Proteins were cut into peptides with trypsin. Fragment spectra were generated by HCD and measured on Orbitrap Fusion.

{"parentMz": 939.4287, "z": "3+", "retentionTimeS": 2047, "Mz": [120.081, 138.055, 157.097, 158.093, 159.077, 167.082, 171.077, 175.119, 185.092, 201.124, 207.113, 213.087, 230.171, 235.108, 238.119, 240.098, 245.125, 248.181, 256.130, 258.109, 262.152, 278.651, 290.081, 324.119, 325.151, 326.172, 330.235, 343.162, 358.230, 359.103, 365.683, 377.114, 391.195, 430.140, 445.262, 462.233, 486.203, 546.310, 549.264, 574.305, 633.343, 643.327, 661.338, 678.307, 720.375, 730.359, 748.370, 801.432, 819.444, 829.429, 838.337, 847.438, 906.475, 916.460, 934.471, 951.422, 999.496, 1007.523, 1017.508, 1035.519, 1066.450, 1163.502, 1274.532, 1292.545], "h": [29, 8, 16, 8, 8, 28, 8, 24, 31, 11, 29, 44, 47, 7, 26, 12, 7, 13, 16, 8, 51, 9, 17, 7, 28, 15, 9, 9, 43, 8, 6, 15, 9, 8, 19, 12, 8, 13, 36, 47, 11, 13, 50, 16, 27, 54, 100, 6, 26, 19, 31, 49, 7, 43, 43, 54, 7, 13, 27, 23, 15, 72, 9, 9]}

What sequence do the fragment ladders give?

Neutral precursor mass: 2815.264 Da, from m/z 939.4287 at charge 3+.

With water plus a proton (19.018) as the starting point, the y ladder from the C-terminus reads:
y1 175.119: +156.101 = R
y2 262.152: +87.033 = S
y3 391.195: +129.043 = E
y4 462.233: +71.038 = A
y5 549.264: +87.031 = S
y6 678.307: +129.043 = E
y7 838.337: +160.030 = C(+57.02)
y8 951.422: +113.085 = L/I
y9 1066.450: +115.028 = D
y10 1163.502: +97.052 = P
y11 1292.545: +129.043 = E
Subtract the last y ion from the whole peptide (MH+): 1523.73 = an unresolved gap

b series, N-terminal end first, starting from the mass of a proton (1.007):
b1 358.230: +357.223 = Q with the terminal +229.16
b2 445.262: +87.032 = S
b3 574.305: +129.043 = E
b4 661.338: +87.033 = S
b5 748.370: +87.032 = S
b6 847.438: +99.068 = V
b7 934.471: +87.033 = S
b8 1035.519: +101.048 = T

The complement of y 1292.545 lies 489.21 from b 1035.519: an unresolved gap

What the steps support is [+229.1629]-QSESSVST<489.21>EPDLC[+57.0215]ESAESR; they leave the rest open. Any L could be I.

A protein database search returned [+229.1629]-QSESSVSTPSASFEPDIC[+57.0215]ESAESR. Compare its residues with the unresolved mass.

The gap of 489.21 is PSASF, calculated 489.222.
The whole peptide comes to 2815.266 Da, against 2815.264 measured.

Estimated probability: 0.99
Identified fragments: F immonium 120.08, internal PS-28 157.10, y1-17 158.09, internal SA 159.08, internal PS-18 167.08, y1 175.12, internal PS 185.09, internal SF-28 207.11, internal PD 213.09, whole tag 230.17, internal SF 235.11, internal PSA-18 238.12, y2-17 245.13, internal PSA 256.13, y2 262.15, internal C[+57.0215]E 290.08, internal PDI 326.17, a1 330.24, internal PSAS 343.16, b1 358.23, internal C[+57.0215]ES-18 359.10, internal C[+57.0215]ES 377.11, y3 391.20, b2 445.26, y4 462.23, internal PDIC[+57.0215] 486.20, a3 546.31, y5 549.26, b3 574.31, a4 633.34, b4-18 643.33, b4 661.34, y6 678.31, a5 720.38, b5-18 730.36, b5 748.37, a6 819.44, b6-18 829.43, y7 838.34, b6 847.44, a7 906.48, b7-18 916.46, b7 934.47, y8 951.42, a8 1007.52, b8-18 1017.51, b8 1035.52, y9 1066.45, y10 1163.50, y11-18 1274.53, y11 1292.55